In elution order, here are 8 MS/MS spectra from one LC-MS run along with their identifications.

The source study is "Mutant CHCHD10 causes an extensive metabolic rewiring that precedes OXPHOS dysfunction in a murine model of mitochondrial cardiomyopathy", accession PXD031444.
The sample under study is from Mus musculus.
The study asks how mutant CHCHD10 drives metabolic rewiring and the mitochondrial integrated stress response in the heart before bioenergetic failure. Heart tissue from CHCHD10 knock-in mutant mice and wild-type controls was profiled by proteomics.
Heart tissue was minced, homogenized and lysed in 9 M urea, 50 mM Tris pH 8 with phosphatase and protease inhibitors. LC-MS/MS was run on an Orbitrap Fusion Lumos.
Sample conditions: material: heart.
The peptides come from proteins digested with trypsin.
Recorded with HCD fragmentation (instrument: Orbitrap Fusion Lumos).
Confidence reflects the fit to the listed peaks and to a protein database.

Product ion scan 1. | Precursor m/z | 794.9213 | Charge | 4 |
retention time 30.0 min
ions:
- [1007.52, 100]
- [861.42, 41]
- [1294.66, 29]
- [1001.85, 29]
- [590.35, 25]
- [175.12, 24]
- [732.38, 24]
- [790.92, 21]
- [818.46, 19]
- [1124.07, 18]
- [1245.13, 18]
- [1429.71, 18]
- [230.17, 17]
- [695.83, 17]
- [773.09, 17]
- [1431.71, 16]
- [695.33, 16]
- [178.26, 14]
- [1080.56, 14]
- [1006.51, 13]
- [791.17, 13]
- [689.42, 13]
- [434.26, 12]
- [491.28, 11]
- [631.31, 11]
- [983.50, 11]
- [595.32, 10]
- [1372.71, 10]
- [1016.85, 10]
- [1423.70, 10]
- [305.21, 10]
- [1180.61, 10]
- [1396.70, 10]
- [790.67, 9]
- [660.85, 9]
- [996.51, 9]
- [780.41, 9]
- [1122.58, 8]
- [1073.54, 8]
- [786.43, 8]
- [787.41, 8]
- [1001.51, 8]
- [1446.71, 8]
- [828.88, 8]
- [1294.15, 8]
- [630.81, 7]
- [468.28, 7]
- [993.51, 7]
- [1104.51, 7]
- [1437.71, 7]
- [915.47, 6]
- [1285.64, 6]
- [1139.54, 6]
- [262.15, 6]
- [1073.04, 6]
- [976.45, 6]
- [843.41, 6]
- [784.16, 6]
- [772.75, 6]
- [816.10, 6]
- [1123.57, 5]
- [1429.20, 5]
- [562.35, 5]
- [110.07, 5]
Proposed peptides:
1) (tmtpro)-EGVVEITGK(tmtpro)HEERQDEHGYISR: high, 99%
Molecular formula: C124[13C]14H220N36[15N]4O45 | Matched intensity: 43%
Assignments:
110.07 → immonium H
175.12 → y1+
262.15 → y2+
305.21 → tag ion
434.26 → b1+
491.28 → b2+
562.35 → a3+
590.35 → b3+
595.32 → y5+
630.81 → y10++
631.31 → y10++ iso1
689.42 → b4+
695.33 → y11++
695.83 → y11++ iso1
732.38 → y6+
772.75 → b15+++
790.67 → p-NH3++++
790.92 → p-NH3++++ iso1
791.17 → p-NH3++++ iso2
818.46 → b5+
843.41 → y7-H2O+
861.42 → y7+
976.45 → y8+
1001.51 → b21+++
1073.04 → y15++
1073.54 → y15++ iso1
1104.51 → y9+
1123.57 → y16++
1285.64 → y19-NH3++
1294.15 → y19++

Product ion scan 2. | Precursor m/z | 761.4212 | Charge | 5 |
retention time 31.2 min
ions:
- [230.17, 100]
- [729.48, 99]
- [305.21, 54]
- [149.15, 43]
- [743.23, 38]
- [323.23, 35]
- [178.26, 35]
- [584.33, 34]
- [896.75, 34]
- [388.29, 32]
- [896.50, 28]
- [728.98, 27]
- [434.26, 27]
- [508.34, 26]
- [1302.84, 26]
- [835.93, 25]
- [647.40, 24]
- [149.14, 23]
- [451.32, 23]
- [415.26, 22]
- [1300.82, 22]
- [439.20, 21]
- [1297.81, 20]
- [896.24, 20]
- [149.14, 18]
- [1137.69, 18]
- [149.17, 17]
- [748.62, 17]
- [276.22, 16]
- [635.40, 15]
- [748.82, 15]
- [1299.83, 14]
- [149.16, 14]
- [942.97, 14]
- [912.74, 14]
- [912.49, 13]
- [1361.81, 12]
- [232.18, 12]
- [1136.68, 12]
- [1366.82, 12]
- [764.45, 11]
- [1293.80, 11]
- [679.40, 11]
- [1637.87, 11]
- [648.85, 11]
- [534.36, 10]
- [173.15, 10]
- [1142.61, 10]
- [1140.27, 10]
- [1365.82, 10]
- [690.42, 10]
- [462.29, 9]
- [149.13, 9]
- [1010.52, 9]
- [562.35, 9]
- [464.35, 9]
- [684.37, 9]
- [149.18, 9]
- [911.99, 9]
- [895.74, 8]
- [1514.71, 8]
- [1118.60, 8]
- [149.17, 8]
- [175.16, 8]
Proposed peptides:
1) (tmtpro)-EGK(tmtpro)EDEASTDVDEK(tmtpro)PK(tmtpro)ETM(ox)K(tmtpro): fairly high, 90%
Molecular formula: C132[13C]35H277N29[15N]10O56S | Matched intensity: 25%
Assignments:
305.21 → tag ion
434.26 → b1+
451.32 → y1+
462.29 → b3++
534.36 → y2-CH4SO+
584.33 → b5++
635.40 → y3-CH4SO+
647.40 → y6-CH4SO++
648.85 → b6++
679.40 → y6++
684.37 → b7++
748.62 → p-CH4SO^5
748.82 → p-CH4SO^5 iso1
764.45 → y4-CH4SO+
835.93 → b10++
942.97 → b12++
1293.80 → y6-CH4SO+

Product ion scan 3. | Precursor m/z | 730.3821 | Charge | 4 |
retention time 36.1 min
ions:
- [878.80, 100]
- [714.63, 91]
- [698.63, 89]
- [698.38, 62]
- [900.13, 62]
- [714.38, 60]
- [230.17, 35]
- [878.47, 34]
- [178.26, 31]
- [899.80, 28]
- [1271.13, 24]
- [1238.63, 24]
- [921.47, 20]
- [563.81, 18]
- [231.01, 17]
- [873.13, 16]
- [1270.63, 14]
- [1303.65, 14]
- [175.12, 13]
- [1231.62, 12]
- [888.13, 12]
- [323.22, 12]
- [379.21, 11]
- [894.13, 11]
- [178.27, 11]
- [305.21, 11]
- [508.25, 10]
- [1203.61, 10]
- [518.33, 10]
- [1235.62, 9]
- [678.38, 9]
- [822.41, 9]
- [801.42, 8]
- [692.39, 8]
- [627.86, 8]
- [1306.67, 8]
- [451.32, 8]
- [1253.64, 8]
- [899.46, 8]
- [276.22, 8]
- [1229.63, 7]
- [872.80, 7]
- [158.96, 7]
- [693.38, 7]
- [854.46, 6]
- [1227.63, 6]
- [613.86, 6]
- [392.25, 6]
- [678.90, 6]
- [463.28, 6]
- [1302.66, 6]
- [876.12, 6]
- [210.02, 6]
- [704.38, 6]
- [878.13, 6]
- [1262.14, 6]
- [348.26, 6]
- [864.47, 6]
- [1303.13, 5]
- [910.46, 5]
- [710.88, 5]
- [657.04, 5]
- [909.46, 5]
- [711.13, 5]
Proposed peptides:
1) (tmtpro)-SAETEK(tmtpro)EM(ox)ATM(ox)K(tmtpro)EEFGR: fairly high, 90%
Molecular formula: C105[13C]21H207N25[15N]6O42S2 | Matched intensity: 23%
Assignments:
175.12 → y1+
305.21 → tag ion
379.21 → y3+
392.25 → b1+
463.28 → b2+
508.25 → y4+
627.86 → b6++
692.39 → b7++
693.38 → b4+
714.38 → p-CH4SO++++
714.63 → p-CH4SO++++ iso1
801.42 → b9++
822.41 → b5+
1262.14 → b14-NH3++

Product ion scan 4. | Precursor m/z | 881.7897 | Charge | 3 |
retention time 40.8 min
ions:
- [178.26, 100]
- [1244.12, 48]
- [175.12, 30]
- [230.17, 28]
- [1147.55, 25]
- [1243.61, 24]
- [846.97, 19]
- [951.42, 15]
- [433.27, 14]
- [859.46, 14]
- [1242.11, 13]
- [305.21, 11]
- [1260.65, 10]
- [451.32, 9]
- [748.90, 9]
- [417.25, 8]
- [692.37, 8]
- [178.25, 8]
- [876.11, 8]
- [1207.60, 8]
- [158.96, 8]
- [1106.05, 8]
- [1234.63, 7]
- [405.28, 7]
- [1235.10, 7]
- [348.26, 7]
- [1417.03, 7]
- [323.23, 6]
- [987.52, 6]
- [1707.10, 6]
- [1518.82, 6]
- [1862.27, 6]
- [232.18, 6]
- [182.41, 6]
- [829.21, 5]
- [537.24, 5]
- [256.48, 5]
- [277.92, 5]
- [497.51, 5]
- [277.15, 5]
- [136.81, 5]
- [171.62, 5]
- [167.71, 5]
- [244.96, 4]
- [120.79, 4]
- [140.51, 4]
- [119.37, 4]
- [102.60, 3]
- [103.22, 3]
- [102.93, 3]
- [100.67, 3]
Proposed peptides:
1) (tmtpro)-QGC(cam)GEDK(tmtpro)IC(cam)QSNLQLER: high, 99%
Molecular formula: C96[13C]14H185N29[15N]4O37S2 | Matched intensity: 38%
Assignments:
175.12 → y1+
305.21 → tag ion
405.28 → a1+
417.25 → y3+
433.27 → b1+
692.37 → b7++
748.90 → b8++
846.97 → y11++
859.46 → y7+
876.11 → p-NH3+++
951.42 → b6+
987.52 → y8+
1106.05 → y16++
1147.55 → y9+
1243.61 → y10-NH3+
1260.65 → y10+

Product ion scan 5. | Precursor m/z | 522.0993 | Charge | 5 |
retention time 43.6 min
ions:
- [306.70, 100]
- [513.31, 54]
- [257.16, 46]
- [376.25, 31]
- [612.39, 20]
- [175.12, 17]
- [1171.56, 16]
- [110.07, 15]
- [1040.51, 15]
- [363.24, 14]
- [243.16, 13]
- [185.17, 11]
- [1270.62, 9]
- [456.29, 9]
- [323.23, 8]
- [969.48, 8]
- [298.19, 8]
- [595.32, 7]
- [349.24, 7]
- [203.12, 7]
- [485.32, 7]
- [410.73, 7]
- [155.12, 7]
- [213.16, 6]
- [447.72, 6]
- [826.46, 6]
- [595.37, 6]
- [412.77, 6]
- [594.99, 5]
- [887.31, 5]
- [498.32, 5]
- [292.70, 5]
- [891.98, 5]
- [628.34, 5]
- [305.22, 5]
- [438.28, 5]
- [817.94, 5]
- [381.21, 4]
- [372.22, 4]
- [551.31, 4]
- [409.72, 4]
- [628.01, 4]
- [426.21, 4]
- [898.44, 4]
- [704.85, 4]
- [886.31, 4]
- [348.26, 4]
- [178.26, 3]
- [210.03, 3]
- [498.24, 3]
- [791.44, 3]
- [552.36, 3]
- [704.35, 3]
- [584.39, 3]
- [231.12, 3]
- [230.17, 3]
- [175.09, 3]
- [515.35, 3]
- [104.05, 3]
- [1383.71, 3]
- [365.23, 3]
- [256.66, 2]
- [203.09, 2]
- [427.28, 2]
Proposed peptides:
1) (tmtpro)-AHVIVMAATNRPNSIDPALRR: fairly high, 90%
Molecular formula: C106[13C]7H193N35[15N]2O31S | Matched intensity: 68%
Assignments:
104.05 → immonium M
110.07 → immonium H
175.09 → internal MA-CO
175.12 → y1+
185.17 → internal VI-CO
203.09 → internal MA
203.12 → internal VM-CO
213.16 → internal VI
231.12 → internal VM
257.16 → b2++
298.19 → y5-NH3++
305.22 → tag ion
306.70 → y5++
348.26 → a1+
363.24 → b4++
376.25 → b1+
412.77 → b5++
427.28 → y3-NH3+
438.28 → internal PALR
485.32 → a2+
498.32 → y4-NH3+
513.31 → b2+
515.35 → y4+
551.31 → y15+++
584.39 → a3+
594.99 → y16+++
595.32 → y16+++ iso1
595.37 → y5-NH3+
628.01 → y17+++
628.34 → y17+++ iso1
817.94 → y15-NH3++
826.46 → y15++
891.98 → y16++

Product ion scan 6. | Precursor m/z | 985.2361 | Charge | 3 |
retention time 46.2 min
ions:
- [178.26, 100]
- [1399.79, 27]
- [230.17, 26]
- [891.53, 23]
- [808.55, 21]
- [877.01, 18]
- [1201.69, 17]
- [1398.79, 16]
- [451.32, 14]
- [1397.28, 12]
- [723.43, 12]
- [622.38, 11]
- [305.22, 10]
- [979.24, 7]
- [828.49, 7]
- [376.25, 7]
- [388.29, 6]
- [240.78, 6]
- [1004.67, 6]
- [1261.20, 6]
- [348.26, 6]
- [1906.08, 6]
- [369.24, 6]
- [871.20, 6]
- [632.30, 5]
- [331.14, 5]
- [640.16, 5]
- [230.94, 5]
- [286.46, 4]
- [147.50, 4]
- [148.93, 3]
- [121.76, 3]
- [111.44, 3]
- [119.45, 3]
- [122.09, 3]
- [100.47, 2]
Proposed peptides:
1) (tmtpro)-AK(tmtpro)PVWYAGRDPAAAPATGNK(tmtpro): fairly high, 90%
Molecular formula: C116[13C]21H216N30[15N]6O35 | Matched intensity: 36%
Assignments:
305.22 → tag ion
348.26 → a1+
376.25 → b1+
451.32 → y1+
622.38 → y3+
723.43 → y4+
808.55 → b2+
877.01 → b10++
891.53 → y6+
979.24 → p-H2O+++
1004.67 → b4+
1201.69 → y10+

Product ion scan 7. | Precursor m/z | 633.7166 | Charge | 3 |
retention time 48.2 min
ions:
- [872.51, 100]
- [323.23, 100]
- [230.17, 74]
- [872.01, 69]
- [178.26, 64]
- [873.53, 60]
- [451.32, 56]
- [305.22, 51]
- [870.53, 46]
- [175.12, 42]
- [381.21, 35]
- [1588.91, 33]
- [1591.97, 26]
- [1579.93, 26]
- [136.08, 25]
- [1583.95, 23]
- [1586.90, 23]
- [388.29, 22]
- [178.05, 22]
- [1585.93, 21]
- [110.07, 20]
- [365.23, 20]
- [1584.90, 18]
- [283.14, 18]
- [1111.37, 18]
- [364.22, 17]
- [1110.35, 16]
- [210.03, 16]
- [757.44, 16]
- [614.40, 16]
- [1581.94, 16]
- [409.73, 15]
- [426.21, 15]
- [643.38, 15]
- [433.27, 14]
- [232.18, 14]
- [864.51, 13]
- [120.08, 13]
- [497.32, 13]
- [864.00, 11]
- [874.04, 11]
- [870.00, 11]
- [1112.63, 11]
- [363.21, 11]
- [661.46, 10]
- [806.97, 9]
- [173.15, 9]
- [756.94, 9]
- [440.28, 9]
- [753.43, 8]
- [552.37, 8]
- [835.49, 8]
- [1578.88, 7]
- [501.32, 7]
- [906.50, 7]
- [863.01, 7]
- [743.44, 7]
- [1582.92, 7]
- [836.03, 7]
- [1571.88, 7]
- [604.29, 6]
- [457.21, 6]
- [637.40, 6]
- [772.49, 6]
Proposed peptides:
1) (tmtpro)-QQK(tmtpro)YEINVLR: fairly high, 90%
Molecular formula: C73[13C]14H145N19[15N]4O23 | Matched intensity: 16%
Assignments:
136.08 → immonium Y
175.12 → y1+
305.22 → tag ion
433.27 → b1+
497.32 → b3++
501.32 → y4+
614.40 → y5+
643.38 → b5++
743.44 → y6+
756.94 → b7++
757.44 → b7++ iso1
863.01 → b9++
906.50 → y7+

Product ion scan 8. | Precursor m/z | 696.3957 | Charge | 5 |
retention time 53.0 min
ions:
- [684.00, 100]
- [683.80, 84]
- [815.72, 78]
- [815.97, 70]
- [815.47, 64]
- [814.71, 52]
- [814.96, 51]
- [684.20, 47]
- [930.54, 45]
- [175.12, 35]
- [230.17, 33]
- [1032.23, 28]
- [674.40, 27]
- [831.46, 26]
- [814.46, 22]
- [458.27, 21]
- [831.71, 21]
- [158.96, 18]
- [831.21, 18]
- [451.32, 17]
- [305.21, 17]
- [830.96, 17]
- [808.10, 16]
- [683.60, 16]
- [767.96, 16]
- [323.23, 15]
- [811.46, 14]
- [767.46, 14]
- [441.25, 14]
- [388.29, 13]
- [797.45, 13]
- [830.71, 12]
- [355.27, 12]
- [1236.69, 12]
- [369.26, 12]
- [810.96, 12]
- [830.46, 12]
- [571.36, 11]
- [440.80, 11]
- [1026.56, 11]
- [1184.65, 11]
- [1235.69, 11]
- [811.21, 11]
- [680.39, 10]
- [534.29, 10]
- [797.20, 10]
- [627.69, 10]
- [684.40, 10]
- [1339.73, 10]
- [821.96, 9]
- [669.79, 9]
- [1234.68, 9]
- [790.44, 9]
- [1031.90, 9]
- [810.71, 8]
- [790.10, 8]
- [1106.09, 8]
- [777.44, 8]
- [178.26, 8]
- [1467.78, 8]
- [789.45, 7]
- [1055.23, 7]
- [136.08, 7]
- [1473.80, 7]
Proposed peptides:
1) (tmtpro)-K(tmtpro)M(ox)NLGVGAYRDDNGK(tmtpro)PYVLPSVR: fairly high, 90%
Molecular formula: C136[13C]21H256N36[15N]6O43S | Matched intensity: 21%
Assignments:
136.08 → immonium Y
175.12 → y1+
305.21 → tag ion
369.26 → b1++
441.25 → y4-NH3+
458.27 → y4+
571.36 → y5+
683.60 → p-CH4SO^5
767.46 → y11++
767.96 → y11++ iso1
815.97 → y12-H2O++
930.54 → y8+
1106.09 → y17++